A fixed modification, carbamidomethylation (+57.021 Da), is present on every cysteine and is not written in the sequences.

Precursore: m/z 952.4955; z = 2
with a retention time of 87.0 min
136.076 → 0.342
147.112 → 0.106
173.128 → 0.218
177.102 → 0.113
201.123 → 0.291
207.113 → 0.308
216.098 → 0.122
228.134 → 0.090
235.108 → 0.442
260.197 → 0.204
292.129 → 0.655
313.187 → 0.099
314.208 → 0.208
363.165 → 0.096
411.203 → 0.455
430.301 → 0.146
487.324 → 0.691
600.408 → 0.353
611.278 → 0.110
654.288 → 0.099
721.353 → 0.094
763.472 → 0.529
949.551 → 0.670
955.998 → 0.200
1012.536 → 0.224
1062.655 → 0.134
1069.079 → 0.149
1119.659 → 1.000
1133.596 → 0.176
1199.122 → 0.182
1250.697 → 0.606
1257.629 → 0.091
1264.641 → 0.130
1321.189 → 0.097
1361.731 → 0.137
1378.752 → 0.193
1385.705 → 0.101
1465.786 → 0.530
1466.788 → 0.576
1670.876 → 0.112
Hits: {"YAGFSQMGLWYIGGILK": "99%"}
Modified residues: none; Formula: C92H134N20O22S; Calculated mass: 1902.9702 Da; Precursor mass error: +3.3 ppm; Intensity explained: 71%; Cleavages seen: 13 of 16; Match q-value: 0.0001; Source protein: Glutamine synthetase (glnA, P77961); Position in protein: 290-306; Species: Synechocystis sp.; Measured neutral mass: 1902.976 Da
Peak identities: y1 = 147.112; y2 = 260.197; y4 = 430.301; y5 = 487.324; y6 = 600.408; y7 = 763.472; y8 = 949.551; y10 = 1119.659; y11 = 1250.697; y12 = 1378.752; y13 = 1465.786; b2 = 235.108; b3 = 292.129; b6 = 654.288; y12-NH3 = 1361.731; a2 = 207.113; int SQ = 216.098; int IGG = 228.134; int FSQ = 363.165; imm(Y) = 136.076; y13 iso1 = 1466.788

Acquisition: Species sampled: Synechocystis sp. PCC 6803 substr. GT-S. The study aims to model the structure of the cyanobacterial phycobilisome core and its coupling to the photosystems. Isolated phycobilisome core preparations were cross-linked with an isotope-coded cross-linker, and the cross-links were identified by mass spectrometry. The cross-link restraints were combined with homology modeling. Recorded for this sample: treatment: BS3 chemical cross-linking. Protease: trypsin. Acquisition instrument: Q Exactive HF.